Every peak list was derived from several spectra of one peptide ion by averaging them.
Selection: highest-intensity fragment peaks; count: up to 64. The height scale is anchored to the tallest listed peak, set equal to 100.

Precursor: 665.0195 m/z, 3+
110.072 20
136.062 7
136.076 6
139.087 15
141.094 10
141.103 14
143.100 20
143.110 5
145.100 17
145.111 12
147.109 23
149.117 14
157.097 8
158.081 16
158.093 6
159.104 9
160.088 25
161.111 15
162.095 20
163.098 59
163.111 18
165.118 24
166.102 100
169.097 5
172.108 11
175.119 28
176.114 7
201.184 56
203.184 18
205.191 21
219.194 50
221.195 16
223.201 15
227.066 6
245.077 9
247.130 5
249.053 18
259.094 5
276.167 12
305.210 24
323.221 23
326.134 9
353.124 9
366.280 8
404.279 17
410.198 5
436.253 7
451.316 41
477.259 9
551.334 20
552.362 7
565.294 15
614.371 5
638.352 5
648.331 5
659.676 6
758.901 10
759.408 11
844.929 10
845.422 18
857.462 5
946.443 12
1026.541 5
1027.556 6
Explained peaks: 175.12 [y1+]; 305.21 [intact tag]; 946.44 [y9+]; 759.41 [y14++ M+1]; 758.90 [y14++]; 477.26 [b2+]; 158.09 [y1-NH3+]
Leading candidate: (itraq8)-GDSLTLRPEGTAGC(cam)VR [toss-up, 60%]; something unlisted [toss-up, 40%]

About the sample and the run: Material from Escherichia coli was analysed. The method of fragmentation was HCD.